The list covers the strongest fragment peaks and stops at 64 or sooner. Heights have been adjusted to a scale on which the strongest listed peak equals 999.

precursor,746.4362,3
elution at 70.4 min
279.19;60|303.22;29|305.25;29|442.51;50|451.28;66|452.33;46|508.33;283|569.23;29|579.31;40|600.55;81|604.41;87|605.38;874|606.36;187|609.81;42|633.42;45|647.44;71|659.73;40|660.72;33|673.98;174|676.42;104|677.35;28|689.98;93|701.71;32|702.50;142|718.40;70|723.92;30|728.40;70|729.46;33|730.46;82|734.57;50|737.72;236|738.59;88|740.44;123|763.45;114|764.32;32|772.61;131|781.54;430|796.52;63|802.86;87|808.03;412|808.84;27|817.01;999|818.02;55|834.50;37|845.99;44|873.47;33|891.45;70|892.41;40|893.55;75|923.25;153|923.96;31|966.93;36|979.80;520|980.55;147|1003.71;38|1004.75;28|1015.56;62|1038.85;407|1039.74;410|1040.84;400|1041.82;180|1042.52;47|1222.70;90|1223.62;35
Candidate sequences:
1. [+304.2071]-FK[+304.2071]MPSFGASAPGK[+304.2071]	0.99
Mods: a TMTpro tag on the N-terminus, a TMTpro tag on K2 and a TMTpro tag on K13
Bonds covered: 10 of 12
Protein: Protein AHNAK2 (AHNAK2, Q8IVF2)
Protein positions: 1168-1180
Organism: Homo sapiens
Neutral mass: 2236.287 Da
Residues whose order the peaks leave open: K2-M3, P4-S5
Peak annotations:
ion	m/z
y(1)	451.28
y(2)	508.33
y(3)	605.38
y(3)^2	303.22
y(4)	676.42
y(5)	763.45
y(6)	834.50
y(7)	891.45
y(10)	1222.70
y(12)^2	893.55
b(3)	1015.56
b(5)^2	600.55
b(6)^2	673.98
b(7)^2	702.50
b(8)^2	737.72
b(9)^2	781.54
b(10)^2	817.01
y(7)-18	873.47
b(9)-18^2	772.61
b(10)-18^2	808.03
prec-18^3	740.44
y(3) M+1	606.36
y(5) M+1	764.32
y(7) M+1	892.41
y(10) M+1	1223.62

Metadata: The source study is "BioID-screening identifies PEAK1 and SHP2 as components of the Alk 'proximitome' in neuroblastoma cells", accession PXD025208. The origin of the sample is Homo sapiens. Streptavidin pull-down of biotinylated proteins, on-bead LysC/trypsin digestion, TMTpro 16-plex labelling, high-pH reversed-phase fractionation into 5 fractions; nanoLC C18 on Orbitrap Fusion Lumos, SPS-MS3 reporter quantitation. Recorded for this sample: strain: neuroblastoma cell line expressing inducible ALK-BirA*; material: cells; extract: streptavidin pull-down of biotinylated proteins. Proteolysis was carried out with trypsin. How were the spectra acquired? On Orbitrap Fusion Lumos, using CID. Fragment masses are of low resolution, good to about 0.5 m/z.